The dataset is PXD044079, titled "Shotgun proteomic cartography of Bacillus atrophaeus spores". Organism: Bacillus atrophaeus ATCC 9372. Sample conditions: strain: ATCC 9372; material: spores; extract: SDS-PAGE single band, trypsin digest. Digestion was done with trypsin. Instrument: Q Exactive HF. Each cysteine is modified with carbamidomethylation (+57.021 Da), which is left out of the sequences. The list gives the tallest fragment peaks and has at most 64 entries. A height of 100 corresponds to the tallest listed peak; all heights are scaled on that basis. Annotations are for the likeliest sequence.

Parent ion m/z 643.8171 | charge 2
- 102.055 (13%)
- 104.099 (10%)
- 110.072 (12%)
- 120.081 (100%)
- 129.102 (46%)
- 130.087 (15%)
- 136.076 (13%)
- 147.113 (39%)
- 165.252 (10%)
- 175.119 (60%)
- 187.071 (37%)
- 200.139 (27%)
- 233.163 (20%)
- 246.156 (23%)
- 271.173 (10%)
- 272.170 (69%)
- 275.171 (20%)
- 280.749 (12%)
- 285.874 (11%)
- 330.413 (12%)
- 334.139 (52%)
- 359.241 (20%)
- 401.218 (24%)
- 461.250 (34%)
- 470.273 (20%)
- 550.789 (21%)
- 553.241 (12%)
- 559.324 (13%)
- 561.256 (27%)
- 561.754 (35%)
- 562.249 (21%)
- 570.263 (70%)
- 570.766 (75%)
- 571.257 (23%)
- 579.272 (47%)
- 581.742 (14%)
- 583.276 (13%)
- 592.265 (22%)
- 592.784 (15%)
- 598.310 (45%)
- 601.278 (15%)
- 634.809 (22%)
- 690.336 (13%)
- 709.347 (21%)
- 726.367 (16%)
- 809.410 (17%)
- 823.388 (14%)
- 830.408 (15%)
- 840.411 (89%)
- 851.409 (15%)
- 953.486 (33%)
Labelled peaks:
102.055 → a1
110.072 → imm H
120.081 → imm F
129.102 → y1-H2O
130.087 → y1-NH3
147.113 → y1
187.071 → b2
200.139 → y2-H2O
275.171 → y3
334.139 → b3
461.250 → y4
550.789 → y9(2+)
561.754 → b10-H2O(2+)
562.249 → b10-NH3(2+)
570.766 → b10(2+)
598.310 → y5
634.809 → p-H2O(2+)
709.347 → y6-NH3
726.367 → y6
823.388 → y7-NH3
840.411 → y7
953.486 → y8
What it could be:
  EGFINQHWGAK | very strong
Formula: C59H83N17O16 | Theoretical neutral mass: 1285.6204 Da | Matched intensity: 55% | Backbone bonds with an ion: 8 of 10 | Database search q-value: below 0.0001 | Protein's organism: Bacillus atrophaeus